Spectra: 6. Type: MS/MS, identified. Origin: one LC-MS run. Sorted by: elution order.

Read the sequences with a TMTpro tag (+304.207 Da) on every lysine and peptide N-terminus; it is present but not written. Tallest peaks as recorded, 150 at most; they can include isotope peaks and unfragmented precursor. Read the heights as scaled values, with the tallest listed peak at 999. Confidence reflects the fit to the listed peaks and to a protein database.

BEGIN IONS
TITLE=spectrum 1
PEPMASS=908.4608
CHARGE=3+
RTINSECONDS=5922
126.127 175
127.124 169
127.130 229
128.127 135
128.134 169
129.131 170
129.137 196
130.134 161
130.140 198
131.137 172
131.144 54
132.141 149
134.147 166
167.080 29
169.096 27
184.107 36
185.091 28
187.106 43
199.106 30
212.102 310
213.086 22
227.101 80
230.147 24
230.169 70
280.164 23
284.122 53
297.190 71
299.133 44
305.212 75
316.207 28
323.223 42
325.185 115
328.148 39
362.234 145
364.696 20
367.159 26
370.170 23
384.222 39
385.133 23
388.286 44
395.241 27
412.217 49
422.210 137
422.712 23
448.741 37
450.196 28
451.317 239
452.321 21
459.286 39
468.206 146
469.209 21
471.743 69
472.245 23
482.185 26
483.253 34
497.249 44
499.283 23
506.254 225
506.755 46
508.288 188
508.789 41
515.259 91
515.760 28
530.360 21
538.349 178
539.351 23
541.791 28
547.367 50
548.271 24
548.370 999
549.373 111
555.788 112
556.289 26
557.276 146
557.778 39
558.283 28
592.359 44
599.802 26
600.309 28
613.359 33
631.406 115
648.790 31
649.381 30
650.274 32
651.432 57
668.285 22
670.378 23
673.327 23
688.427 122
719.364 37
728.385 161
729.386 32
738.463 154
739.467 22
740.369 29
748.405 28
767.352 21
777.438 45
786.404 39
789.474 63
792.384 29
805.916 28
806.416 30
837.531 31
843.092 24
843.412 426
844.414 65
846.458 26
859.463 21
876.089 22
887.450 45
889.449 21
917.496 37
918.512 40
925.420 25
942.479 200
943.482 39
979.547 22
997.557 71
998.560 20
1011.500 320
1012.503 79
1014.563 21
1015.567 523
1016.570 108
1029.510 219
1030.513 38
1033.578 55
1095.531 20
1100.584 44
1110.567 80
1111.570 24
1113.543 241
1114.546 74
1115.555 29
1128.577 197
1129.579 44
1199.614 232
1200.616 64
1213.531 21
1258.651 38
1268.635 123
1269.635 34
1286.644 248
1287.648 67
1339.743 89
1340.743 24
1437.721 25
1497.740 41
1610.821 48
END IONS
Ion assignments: 451.32: y1, 548.37: y2, 786.40: y4, 887.45: y5, 1113.54: y7, 557.28: y7²⁺, 1437.72: y10, 719.36: y10²⁺, 362.23: b1, 459.29: b2, 613.36: b4, 728.39: b5, 843.41: b6, 942.48: b7, 1029.51: b8, 1128.58: b9, 1199.61: b10, 1286.64: b11, 1497.74: b13, 1610.82: b14, 530.36: y2-H2O, 631.41: y3-H3PO4, 316.21: y3-H3PO4²⁺, 688.43: y4-H3PO4, 789.47: y5-H3PO4, 395.24: y5-H3PO4²⁺, 918.51: y6-H3PO4, 1015.57: y7-H3PO4, 1095.53: y7-H2O, 508.29: y7-H3PO4²⁺, 548.27: y7-H2O²⁺, 1339.74: y10-H3PO4, 670.38: y10-H3PO4²⁺, 1011.50: b8-H2O, 1110.57: b9-H2O, 1268.64: b11-H2O, 1100.58: a9, 1258.65: a11, 167.08: internal SP-H2O, 169.10: internal VS-H2O, 184.11: internal PN-CO, 185.09: internal SP, 187.11: internal VS, 199.11: internal PE-CO, 212.10: internal PN, 227.10: internal PE, 299.13: internal SPN, 325.19: internal PNI, 328.15: internal PET, 367.16: internal PPGD, 370.17: internal ASPN, 385.13: internal PGDD, 412.22: internal SPNI, 482.19: internal PPGDD, 305.21: tag ion, 126.13: reporter, 127.12: reporter, 127.13: reporter, 128.13: reporter, 128.13: reporter, 129.13: reporter, 129.14: reporter, 130.13: reporter, 130.14: reporter, 131.14: reporter, 131.14: reporter, 132.14: reporter, 134.15: reporter, 452.32: y1 iso1, 508.79: y7-H3PO4²⁺ iso1, 549.37: y2 iso1, 557.78: y7²⁺ iso1, 558.28: y7²⁺ iso2, 729.39: b5 iso1, 844.41: b6 iso1, 943.48: b7 iso1, 1012.50: b8-H2O iso1, 1016.57: y7-H3PO4 iso1, 1030.51: b8 iso1, 1111.57: b9-H2O iso1, 1114.55: y7 iso1, 1115.56: y7 iso2, 1129.58: b9 iso1, 1200.62: b10 iso1, 1269.64: b11-H2O iso1, 1287.65: b11 iso1, 1340.74: y10-H3PO4 iso1
Rank 1: GPPGDDVSVASPNIPETGT(+79.97)PK
Estimated probability: 0.99
Close rivals: none in contention
Matched intensity: 77%

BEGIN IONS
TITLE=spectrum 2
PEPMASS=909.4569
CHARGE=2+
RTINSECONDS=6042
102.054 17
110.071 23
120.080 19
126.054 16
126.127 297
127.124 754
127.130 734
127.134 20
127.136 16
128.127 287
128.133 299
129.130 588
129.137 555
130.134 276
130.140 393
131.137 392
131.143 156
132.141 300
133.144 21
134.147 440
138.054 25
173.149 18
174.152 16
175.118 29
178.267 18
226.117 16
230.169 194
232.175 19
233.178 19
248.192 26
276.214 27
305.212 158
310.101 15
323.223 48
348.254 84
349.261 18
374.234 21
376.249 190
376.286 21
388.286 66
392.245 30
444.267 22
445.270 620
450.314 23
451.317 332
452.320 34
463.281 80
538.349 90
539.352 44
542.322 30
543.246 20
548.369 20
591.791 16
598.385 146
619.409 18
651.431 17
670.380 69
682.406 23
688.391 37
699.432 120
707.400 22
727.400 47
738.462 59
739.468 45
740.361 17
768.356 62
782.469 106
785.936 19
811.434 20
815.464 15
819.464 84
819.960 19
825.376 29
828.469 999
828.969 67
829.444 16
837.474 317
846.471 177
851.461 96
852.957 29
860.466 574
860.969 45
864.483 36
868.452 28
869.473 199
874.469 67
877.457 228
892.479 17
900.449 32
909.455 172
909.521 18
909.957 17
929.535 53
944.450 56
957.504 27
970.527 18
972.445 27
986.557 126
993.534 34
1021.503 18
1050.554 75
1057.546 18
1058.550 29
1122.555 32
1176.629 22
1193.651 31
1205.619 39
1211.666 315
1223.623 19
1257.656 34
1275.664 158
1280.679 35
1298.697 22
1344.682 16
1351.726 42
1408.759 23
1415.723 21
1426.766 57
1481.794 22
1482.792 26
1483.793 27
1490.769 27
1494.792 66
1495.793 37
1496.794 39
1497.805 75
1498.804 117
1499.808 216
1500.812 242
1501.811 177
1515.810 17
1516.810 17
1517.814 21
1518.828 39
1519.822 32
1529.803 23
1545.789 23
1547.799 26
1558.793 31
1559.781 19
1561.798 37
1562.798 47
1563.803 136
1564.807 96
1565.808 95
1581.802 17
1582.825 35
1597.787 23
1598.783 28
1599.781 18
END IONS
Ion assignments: 451.32: y1, 598.39: y2, 699.43: y3, 846.47: y4, 993.53: y5, 1050.55: y6, 1275.66: y8, 376.25: b1, 543.25: b2, 768.36: b4, 825.38: b5, 972.45: b6, 682.41: y3-NH3, 782.47: y4-CH4SO, 829.44: y4-NH3, 929.54: y5-CH4SO, 986.56: y6-CH4SO, 1211.67: y8-CH4SO, 1257.66: y8-H2O, 1344.68: y9-H3PO4, 445.27: b2-H3PO4, 542.32: b3-H3PO4, 670.38: b4-H3PO4, 727.40: b5-H3PO4, 874.47: b6-H3PO4, 1021.50: b7-H3PO4, 1122.56: b8-H3PO4, 348.25: a1, 740.36: a4, 944.45: a6, 860.47: precursor-H3PO4²⁺, 877.46: precursor-CH4SO²⁺, 900.45: precursor-H2O²⁺, 909.46: precursor²⁺, 226.12: internal PQ, 120.08: immonium F, 305.21: tag ion, 126.13: reporter, 127.12: reporter, 127.13: reporter, 127.13: reporter, 127.14: reporter, 128.13: reporter, 128.13: reporter, 129.13: reporter, 129.14: reporter, 130.13: reporter, 130.14: reporter, 131.14: reporter, 131.14: reporter, 132.14: reporter, 133.14: reporter, 134.15: reporter, 452.32: y1 iso1, 860.97: precursor-H3PO4²⁺ iso1, 909.96: precursor²⁺ iso1
Rank 1: AS(+79.97)PQGFM(+15.99)TFK
Estimated probability: 0.99
Close rivals: none in contention
Matched intensity: 65%

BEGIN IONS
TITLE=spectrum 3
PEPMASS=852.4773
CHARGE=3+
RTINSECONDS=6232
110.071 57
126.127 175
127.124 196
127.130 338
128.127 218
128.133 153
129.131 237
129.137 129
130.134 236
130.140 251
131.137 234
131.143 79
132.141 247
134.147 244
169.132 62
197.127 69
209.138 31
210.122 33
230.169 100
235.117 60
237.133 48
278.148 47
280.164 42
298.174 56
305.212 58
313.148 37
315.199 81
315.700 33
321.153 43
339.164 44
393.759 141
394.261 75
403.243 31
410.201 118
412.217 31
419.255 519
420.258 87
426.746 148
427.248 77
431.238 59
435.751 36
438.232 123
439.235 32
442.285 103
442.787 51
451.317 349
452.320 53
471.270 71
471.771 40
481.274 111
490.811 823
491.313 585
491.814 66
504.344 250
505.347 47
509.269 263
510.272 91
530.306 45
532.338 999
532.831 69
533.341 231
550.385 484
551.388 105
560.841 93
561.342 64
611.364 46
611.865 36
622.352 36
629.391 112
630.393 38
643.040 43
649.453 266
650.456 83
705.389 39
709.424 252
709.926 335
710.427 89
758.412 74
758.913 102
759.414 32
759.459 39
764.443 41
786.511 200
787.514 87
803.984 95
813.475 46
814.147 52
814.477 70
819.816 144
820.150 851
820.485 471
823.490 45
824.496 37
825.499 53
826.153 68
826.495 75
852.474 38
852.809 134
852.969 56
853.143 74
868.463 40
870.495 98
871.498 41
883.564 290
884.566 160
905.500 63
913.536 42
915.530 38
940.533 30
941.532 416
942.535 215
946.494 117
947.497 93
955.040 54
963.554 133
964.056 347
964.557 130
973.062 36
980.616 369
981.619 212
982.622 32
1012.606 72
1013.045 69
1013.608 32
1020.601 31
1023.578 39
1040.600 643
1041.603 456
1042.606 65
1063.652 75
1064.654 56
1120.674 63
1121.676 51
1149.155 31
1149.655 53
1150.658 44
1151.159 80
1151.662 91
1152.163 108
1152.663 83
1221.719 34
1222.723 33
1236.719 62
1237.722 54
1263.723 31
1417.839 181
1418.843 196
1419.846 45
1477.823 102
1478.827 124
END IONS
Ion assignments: 451.32: y1, 550.39: y2, 649.45: y3, 786.51: y4, 393.76: y4²⁺, 883.56: y5, 442.29: y5²⁺, 980.62: y6, 490.81: y6²⁺, 758.41: y11²⁺, 419.26: b1, 532.34: b2, 629.39: b3, 813.48: b5, 870.50: b6, 941.53: b7, 1040.60: b8, 1236.72: b10, 1063.65: y7-H3PO4, 1120.67: y8-H3PO4, 560.84: y8-H3PO4²⁺, 1221.72: y9-H3PO4, 611.36: y9-H3PO4²⁺, 1417.84: y11-H3PO4, 963.55: y17-H3PO4²⁺, 1023.58: b8-NH3, 1477.82: b13-H3PO4, 504.34: a2, 913.54: a7, 1012.61: a8, 819.82: precursor-H3PO4³⁺, 852.47: precursor³⁺, 169.13: internal VP-CO, 197.13: internal VP, 209.14: internal HV-CO, 235.12: internal PH, 237.13: internal HV, 280.16: internal PVT-H2O, 298.17: internal PVT, 313.15: internal PSGA, 339.16: internal PPSG, 410.20: internal PPSGA, 412.22: internal PSGAV, 431.24: internal PPHV, 509.27: internal PPSGAV, 530.31: internal PPHVV, 110.07: immonium H, 305.21: tag ion, 126.13: reporter, 127.12: reporter, 127.13: reporter, 128.13: reporter, 128.13: reporter, 129.13: reporter, 129.14: reporter, 130.13: reporter, 130.14: reporter, 131.14: reporter, 131.14: reporter, 132.14: reporter, 134.15: reporter, 394.26: y4²⁺ iso1, 420.26: b1 iso1, 442.79: y5²⁺ iso1, 452.32: y1 iso1, 491.31: y6²⁺ iso1, 491.81: y6²⁺ iso2, 505.35: a2 iso1, 510.27: internal PPSGAV iso1, 533.34: b2 iso1, 551.39: y2 iso1, 561.34: y8-H3PO4²⁺ iso1, 611.87: y9-H3PO4²⁺ iso1, 630.39: b3 iso1, 650.46: y3 iso1, 758.91: y11²⁺ iso1, 759.41: y11²⁺ iso2, 787.51: y4 iso1, 871.50: b6 iso1, 884.57: y5 iso1, 942.54: b7 iso1, 981.62: y6 iso1, 982.62: y6 iso2, 1013.61: a8 iso1, 1041.60: b8 iso1, 1042.61: b8 iso2, 1064.65: y7-H3PO4 iso1, 1121.68: y8-H3PO4 iso1, 1222.72: y9-H3PO4 iso1, 1237.72: b10 iso1, 1418.84: y11-H3PO4 iso1, 1419.85: y11-H3PO4 iso2, 1478.83: b13-H3PO4 iso1
Rank 1: NLPPSGAVPVTGT(+79.97)PPHVVK
Estimated probability: 0.98
Close rivals: none in contention
Matched intensity: 72%

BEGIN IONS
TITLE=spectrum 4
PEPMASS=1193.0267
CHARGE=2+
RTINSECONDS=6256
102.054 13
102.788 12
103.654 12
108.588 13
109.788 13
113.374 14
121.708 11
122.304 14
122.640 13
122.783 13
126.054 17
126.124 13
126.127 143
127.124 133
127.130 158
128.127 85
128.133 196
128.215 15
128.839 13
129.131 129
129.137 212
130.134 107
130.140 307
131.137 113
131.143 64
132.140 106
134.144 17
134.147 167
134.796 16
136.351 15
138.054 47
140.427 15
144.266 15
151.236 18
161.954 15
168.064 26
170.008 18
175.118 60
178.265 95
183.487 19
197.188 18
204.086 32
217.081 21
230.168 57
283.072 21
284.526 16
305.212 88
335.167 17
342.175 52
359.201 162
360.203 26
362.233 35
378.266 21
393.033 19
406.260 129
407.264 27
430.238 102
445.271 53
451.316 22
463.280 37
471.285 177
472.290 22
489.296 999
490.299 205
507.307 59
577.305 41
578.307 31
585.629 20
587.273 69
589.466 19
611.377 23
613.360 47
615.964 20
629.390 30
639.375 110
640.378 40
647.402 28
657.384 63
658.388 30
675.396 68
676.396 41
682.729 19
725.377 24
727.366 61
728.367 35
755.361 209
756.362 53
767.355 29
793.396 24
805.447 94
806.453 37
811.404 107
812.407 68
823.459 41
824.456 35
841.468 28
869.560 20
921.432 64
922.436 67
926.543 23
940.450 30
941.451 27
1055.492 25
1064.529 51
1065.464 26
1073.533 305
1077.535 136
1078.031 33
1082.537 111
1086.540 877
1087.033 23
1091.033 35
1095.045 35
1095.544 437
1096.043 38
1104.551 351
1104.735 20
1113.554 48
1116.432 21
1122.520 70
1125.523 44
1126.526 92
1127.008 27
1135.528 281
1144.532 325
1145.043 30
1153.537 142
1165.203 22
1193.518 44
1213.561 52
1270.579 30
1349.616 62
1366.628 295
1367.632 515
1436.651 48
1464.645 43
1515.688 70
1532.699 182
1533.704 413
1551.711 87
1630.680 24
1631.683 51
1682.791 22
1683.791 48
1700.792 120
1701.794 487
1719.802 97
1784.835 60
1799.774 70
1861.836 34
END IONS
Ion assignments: 175.12: y1, 359.20: y3, 430.24: y4, 577.31: y5, 811.40: y7, 940.45: y8, 1125.52: y10, 1366.63: y13, 1630.68: y15, 406.26: b1, 587.27: b2, 755.36: b4, 342.18: y3-NH3, 793.40: y7-H2O, 922.44: y8-H2O, 1532.70: y15-H3PO4, 1700.79: y17-H3PO4, 489.30: b2-H3PO4, 657.38: b4-H3PO4, 921.43: b6-H3PO4, 378.27: a1, 727.37: a4, 102.05: immonium E, 305.21: tag ion, 126.12: reporter, 126.13: reporter, 127.12: reporter, 127.13: reporter, 128.13: reporter, 128.13: reporter, 129.13: reporter, 129.14: reporter, 130.13: reporter, 130.14: reporter, 131.14: reporter, 131.14: reporter, 132.14: reporter, 134.14: reporter, 134.15: reporter, 360.20: y3 iso1, 407.26: b1 iso1, 490.30: b2-H3PO4 iso1, 578.31: y5 iso1, 658.39: b4-H3PO4 iso1, 728.37: a4 iso1, 756.36: b4 iso1, 812.41: y7 iso1, 941.45: y8 iso1
Rank 1: TT(+79.97)PAPS(+79.97)PGSANESFFAPSR
Estimated probability: 0.98
Close rivals: none in contention
Matched intensity: 42%

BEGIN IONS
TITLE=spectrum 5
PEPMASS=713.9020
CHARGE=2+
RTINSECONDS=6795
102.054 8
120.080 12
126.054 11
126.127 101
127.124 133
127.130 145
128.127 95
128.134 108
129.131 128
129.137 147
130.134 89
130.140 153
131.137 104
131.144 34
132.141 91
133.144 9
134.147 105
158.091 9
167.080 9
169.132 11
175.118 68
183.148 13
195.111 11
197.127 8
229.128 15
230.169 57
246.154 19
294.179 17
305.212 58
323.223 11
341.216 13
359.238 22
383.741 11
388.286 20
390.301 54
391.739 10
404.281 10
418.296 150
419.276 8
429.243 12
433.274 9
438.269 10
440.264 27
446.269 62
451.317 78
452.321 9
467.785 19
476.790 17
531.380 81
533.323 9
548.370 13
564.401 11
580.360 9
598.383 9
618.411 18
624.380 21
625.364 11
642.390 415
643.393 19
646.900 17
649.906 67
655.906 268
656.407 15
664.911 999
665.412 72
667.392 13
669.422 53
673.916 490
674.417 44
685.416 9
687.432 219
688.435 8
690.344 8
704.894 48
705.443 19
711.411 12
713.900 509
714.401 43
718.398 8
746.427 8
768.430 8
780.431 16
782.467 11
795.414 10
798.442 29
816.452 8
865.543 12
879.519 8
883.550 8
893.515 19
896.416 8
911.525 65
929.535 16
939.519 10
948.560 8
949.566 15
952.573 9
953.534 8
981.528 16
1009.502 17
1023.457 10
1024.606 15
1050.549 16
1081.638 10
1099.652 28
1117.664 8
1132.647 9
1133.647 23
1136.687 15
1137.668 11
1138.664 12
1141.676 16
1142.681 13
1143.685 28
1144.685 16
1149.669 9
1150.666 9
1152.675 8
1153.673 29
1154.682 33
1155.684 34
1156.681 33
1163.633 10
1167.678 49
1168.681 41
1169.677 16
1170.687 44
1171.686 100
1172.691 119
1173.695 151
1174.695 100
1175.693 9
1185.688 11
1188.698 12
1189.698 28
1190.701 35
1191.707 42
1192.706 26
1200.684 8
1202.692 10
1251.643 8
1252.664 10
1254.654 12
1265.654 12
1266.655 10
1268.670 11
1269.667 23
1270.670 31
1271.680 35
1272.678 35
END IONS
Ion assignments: 175.12: y1, 246.15: y2, 359.24: y3, 446.27: y4, 642.39: y6, 896.42: y8, 1009.50: y9, 418.30: b1, 531.38: b2, 618.41: b3, 981.53: b6, 158.09: y1-NH3, 229.13: y2-NH3, 429.24: y4-NH3, 624.38: y6-H2O, 625.36: y6-NH3, 711.41: y7-H3PO4, 798.44: y8-H3PO4, 911.53: y9-H3PO4, 687.43: b4-H3PO4, 883.55: b6-H3PO4, 1050.55: b7-H2O, 1163.63: b8-H2O, 390.30: a1, 953.53: a6, 664.91: precursor-H3PO4²⁺, 704.89: precursor-H2O²⁺, 713.90: precursor²⁺, 169.13: internal PV-CO, 197.13: internal PV, 305.21: tag ion, 126.13: reporter, 127.12: reporter, 127.13: reporter, 128.13: reporter, 128.13: reporter, 129.13: reporter, 129.14: reporter, 130.13: reporter, 130.14: reporter, 131.14: reporter, 131.14: reporter, 132.14: reporter, 133.14: reporter, 134.15: reporter, 643.39: y6 iso1, 665.41: precursor-H3PO4²⁺ iso1, 688.44: b4-H3PO4 iso1, 714.40: precursor²⁺ iso1
Rank 1: ILSS(+79.97)PVSLAR
Estimated probability: 0.99
Close rivals: none in contention
Matched intensity: 61%

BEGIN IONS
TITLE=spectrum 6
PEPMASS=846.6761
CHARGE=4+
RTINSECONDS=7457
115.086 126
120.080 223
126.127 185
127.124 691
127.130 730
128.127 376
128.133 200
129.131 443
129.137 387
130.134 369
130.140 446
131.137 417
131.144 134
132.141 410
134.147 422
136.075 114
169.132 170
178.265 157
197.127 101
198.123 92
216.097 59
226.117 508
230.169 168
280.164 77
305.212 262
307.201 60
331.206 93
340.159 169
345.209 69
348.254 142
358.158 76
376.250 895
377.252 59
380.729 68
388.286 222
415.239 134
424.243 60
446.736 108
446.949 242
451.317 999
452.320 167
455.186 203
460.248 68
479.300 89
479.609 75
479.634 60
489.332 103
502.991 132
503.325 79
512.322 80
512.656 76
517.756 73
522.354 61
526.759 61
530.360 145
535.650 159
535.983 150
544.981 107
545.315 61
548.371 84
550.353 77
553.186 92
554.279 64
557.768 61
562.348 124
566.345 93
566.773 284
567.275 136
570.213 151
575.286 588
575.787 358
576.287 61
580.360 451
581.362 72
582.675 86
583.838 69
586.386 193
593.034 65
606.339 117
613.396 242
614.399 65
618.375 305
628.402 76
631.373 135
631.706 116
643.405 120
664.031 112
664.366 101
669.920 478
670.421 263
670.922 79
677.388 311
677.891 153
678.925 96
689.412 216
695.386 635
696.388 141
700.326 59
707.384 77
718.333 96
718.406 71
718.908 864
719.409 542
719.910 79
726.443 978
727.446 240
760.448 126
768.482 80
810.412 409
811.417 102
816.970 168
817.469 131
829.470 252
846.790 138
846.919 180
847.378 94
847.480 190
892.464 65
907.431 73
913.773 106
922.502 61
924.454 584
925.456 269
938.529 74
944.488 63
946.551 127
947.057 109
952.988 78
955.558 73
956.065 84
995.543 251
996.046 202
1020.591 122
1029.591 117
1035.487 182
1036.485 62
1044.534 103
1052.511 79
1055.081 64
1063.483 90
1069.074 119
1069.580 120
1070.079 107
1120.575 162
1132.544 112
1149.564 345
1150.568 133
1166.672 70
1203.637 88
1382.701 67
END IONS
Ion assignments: 451.32: y1, 580.36: y2, 695.39: y3, 810.41: y4, 924.45: y5, 1052.51: y6, 526.76: y6²⁺, 1149.56: y7, 575.29: y7²⁺, 700.33: y18⁴⁺, 376.25: b1, 586.39: b3, 643.41: b4, 677.39: b7²⁺, 922.50: b11²⁺, 1044.53: b13²⁺, 562.35: y2-H2O, 907.43: y5-NH3, 1035.49: y6-NH3, 517.76: y6-H2O²⁺, 1132.54: y7-NH3, 566.77: y7-NH3²⁺, 726.44: b5-H3PO4, 628.40: b7-H3PO4²⁺, 718.91: b8-H3PO4²⁺, 816.97: b10-H3PO4²⁺, 995.54: b13-H3PO4²⁺, 1069.07: b14-H3PO4²⁺, 348.25: a1, 169.13: internal PV-CO, 197.13: internal PV, 198.12: internal PQ-CO, 226.12: internal PQ, 340.16: internal PQN, 358.16: internal LED, 455.19: internal PQND, 530.36: internal PK, 554.28: internal PVLED, 570.21: internal PQNDD, 120.08: immonium F, 305.21: tag ion, 126.13: reporter, 127.12: reporter, 127.13: reporter, 128.13: reporter, 128.13: reporter, 129.13: reporter, 129.14: reporter, 130.13: reporter, 130.14: reporter, 131.14: reporter, 131.14: reporter, 132.14: reporter, 134.15: reporter, 377.25: b1 iso1, 452.32: y1 iso1, 567.28: y7-NH3²⁺ iso1, 575.79: y7²⁺ iso1, 576.29: y7²⁺ iso2, 581.36: y2 iso1, 677.89: b7²⁺ iso1, 696.39: y3 iso1, 719.41: b8-H3PO4²⁺ iso1, 719.91: b8-H3PO4²⁺ iso2, 727.45: b5-H3PO4 iso1, 811.42: y4 iso1, 817.47: b10-H3PO4²⁺ iso1, 925.46: y5 iso1, 996.05: b13-H3PO4²⁺ iso1, 1036.49: y6-NH3 iso1, 1069.58: b14-H3PO4²⁺ iso1, 1070.08: b14-H3PO4²⁺ iso2, 1150.57: y7 iso1
Rank 1: APLGT(+79.97)PKT(+79.97)PVLEDFPQNDDEK
Estimated probability: 0.99
Close rivals: none in contention
Matched intensity: 69%

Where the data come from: The protease used was trypsin. Acquired with HCD fragmentation.